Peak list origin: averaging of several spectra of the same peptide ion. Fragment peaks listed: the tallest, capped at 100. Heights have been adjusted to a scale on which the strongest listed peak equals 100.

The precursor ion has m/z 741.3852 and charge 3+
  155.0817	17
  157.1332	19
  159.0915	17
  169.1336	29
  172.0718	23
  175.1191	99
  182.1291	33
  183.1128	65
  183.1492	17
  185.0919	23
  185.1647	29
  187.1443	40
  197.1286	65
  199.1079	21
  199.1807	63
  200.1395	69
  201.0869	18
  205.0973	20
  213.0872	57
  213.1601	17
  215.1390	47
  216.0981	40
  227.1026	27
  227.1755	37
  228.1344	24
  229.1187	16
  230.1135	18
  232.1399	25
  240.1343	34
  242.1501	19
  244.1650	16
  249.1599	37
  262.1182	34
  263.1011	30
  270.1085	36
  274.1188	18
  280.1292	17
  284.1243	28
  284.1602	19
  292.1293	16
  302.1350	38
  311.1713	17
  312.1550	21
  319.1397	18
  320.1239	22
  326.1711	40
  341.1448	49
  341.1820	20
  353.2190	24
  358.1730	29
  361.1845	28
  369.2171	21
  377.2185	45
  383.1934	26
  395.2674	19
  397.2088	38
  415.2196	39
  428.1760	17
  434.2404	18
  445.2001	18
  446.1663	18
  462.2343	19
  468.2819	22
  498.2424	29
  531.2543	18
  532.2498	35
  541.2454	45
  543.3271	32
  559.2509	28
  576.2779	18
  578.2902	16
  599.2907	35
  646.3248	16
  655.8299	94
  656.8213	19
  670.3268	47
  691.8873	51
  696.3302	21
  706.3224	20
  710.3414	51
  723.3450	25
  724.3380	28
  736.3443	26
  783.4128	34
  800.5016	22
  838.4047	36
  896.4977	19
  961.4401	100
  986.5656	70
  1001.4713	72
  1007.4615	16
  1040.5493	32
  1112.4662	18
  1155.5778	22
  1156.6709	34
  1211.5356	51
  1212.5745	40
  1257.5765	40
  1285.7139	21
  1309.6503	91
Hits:
1. LTEALGLSQPGN[Deamidated]GSLLATHADR, very high
Modified residues: deamidation on N12 | Chemical formula: C94H156N28O34 | Intensity explained: 26% | Bond coverage: 12 of 21 | Protein match: Dihydroxy-acid dehydratase (ilvD, P05791) | Location: 207-228 | Protein's organism: Escherichia coli
Peak assignments:
175.1191  y1
187.1443  a2
197.1286  b2-H2O
215.1390  b2
242.1501  int(ALG)
270.1085  int(PGN[Deamidated])
284.1243  int(TEA-H2O)
302.1350  int(TEA)
326.1711  b3-H2O
361.1845  y3
397.2088  b4-H2O
415.2196  b4
498.2424  y4
578.2902  y11^2+
599.2907  y5
646.3248  y13-H2O^2+
670.3268  y6
783.4128  y7
896.4977  y8
1040.5493  y10
1155.5778  y11
1309.6503  y13

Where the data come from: Origin (species): Escherichia coli. The data were collected using HCD fragmentation.